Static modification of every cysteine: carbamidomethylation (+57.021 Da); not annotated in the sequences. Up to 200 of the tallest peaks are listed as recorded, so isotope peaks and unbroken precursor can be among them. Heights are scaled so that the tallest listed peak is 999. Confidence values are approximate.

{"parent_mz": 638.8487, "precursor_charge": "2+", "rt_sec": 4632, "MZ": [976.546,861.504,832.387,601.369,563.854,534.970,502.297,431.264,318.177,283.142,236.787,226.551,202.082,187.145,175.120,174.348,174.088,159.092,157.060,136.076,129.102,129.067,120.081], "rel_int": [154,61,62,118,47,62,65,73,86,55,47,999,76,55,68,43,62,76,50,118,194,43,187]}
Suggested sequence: NSVDFIVALGGGK (confidence 99%)
Modified residues: none
Molecular formula: C57H93N15O18
Precursor mass error: +0.4 ppm
Matched intensity: 40%
Cleavages seen: 7 of 12
Neutral mass: 1275.683 Da
Cleavage: one end was not made by the enzyme
Stretches of unproven order: N1-S2, F5-I6, G10-K13
Peak labels:
120.081	imm. F
129.102	y1-H2O
174.088	a2
202.082	b2
283.142	b3-H2O
318.177	y4
431.264	y5
502.297	y6
601.369	y7
861.504	y9
976.546	y10

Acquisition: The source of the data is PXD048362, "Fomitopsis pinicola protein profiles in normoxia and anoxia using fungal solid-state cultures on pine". Sample from Fomitopsis pinicola. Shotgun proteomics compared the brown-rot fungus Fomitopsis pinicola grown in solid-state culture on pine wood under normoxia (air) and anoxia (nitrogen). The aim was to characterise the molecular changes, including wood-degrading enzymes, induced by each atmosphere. The proteins were cleaved with trypsin. Which instrument? Orbitrap Exploris 480.